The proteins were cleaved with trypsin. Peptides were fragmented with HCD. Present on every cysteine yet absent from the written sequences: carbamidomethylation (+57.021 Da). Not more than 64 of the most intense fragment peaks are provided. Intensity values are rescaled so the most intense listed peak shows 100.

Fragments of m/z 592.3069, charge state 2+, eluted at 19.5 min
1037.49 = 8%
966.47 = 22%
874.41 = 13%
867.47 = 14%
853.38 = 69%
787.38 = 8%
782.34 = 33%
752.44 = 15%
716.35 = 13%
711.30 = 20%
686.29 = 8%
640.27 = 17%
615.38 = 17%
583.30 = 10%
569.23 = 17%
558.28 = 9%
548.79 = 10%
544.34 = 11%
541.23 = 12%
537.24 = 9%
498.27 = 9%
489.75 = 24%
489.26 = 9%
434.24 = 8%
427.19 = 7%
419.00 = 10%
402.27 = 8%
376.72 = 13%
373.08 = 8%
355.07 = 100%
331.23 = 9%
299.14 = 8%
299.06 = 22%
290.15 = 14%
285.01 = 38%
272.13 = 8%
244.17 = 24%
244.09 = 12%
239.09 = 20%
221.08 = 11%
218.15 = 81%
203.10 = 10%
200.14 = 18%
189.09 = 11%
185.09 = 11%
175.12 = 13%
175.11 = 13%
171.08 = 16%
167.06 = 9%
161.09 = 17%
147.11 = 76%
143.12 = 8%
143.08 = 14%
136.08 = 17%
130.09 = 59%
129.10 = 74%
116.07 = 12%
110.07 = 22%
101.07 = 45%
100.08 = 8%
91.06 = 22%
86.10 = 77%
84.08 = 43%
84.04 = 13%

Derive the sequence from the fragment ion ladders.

For the precursor at m/z 592.3069 in charge state 2+, the neutral mass is 1182.599 Da.

From the C-terminus, the y series, with water plus one proton (19.018) as its origin:
y1 147.11: +128.09 = K
y2 218.15: +71.04 = A
y3 331.23: +113.08 = L/I
y4 402.27: +71.04 = A
y6 544.34: +142.07 = maybe A + A
y7 615.38: +71.04 = A
y8 752.44: +137.06 = H
y9 867.47: +115.03 = D
Delta (MH+ - last y): 316.14 = maybe C(+57.02) + R; order not shown

Starting from a proton (1.007), the b series reads from the N-terminus:
b2 189.09: +188.08 = maybe S + T; order not shown
b? 569.23: +380.14 = residues left unassigned
b? 640.27: +71.04 = A
b? 711.30: +71.03 = A
b? 782.34: +71.04 = A
b? 853.38: +71.04 = A
b? 966.47: +113.09 = L/I
b? 1037.49: +71.02 = A
From the last b ion to the whole peptide (MH+, less water): 128.11 = K

Between the cleavages of b 189.09 and y 867.47, by the precursor mass: 128.05 = Q

What the steps support is <188.08>QDHAAAALAK; they leave the rest open. Leu and Ile weigh the same, so both are written L.

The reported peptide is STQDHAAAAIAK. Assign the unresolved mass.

- ST: calculated 188.080, observed 188.08
Its calculated mass is 1182.599 Da, and the precursor gives 1182.599.

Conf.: 0.99
Peak identities:
- y2, 218.15
- L/I immonium, 86.10
- y1, 147.11
- y1-18, 129.10
- b9, 853.38
- y1-17, 130.09
- Q immonium, 101.07
- K-17 immonium, 84.08
- b8, 782.34
- y10-17(2+), 489.75
- H immonium, 110.07
- b10, 966.47
- b7, 711.30
- y2-18, 200.14
- b6, 640.27
- b5, 569.23
- y7, 615.38
- a2, 161.09
- b2-18, 171.08
- y8, 752.44
- y9, 867.47
- internal-AA, 143.08
- Q-17 immonium, 84.04
- y8(2+), 376.72
- a5, 541.23
- internal-QD, 244.09
- b2, 189.09
- y6, 544.34
- precursor-18(2+), 583.30
- y11(2+), 548.79
- y3, 331.23
- y10-18(2+), 489.26
- y10(2+), 498.27
- y4, 402.27
- b3-18, 299.14
- b11, 1037.49
- y9(2+), 434.24
- b9(2+), 427.19